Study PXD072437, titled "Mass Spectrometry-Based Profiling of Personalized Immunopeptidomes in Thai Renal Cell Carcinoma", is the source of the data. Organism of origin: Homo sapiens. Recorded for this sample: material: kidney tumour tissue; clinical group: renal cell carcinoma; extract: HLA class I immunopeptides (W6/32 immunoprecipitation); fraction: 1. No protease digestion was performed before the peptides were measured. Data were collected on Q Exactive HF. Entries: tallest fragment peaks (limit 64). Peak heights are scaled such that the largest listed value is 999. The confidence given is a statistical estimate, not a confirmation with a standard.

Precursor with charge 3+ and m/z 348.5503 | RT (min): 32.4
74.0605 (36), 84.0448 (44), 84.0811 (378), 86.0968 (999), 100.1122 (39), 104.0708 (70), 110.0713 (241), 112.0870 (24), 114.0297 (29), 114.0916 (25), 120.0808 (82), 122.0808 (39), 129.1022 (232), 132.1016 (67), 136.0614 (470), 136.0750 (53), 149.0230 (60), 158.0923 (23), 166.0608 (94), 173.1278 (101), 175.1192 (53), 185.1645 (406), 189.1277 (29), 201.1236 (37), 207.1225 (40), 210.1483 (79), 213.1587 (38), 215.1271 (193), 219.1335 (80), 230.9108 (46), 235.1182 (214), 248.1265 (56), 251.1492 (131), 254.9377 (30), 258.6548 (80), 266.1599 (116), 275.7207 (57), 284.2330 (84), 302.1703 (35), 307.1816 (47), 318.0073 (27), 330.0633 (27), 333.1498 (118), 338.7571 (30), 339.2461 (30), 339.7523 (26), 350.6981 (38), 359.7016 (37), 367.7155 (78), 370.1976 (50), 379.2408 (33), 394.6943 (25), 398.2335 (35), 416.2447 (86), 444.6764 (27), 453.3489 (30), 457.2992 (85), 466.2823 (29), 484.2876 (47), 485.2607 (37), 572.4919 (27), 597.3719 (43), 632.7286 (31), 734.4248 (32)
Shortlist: {"VIPHIHKSL": "99%"}
PTMs: none | Mass error: +0.3 ppm | Residues whose order the peaks leave open: V1-I2, H6-K7
Ion assignments: y1 (132.1016), y2 (219.1335), y4 (484.2876), y5 (597.3719), y6 (734.4248), y6²⁺ (367.7155), y7²⁺ (416.2447), b2 (213.1587), y1-H2O (114.0916), y2-H2O (201.1236), y4-H2O (466.2823), a2 (185.1645), internal-PHIH (485.2607), Imm-K-NH3 (84.0811), Imm-L/I (86.0968), Imm-H (110.0713)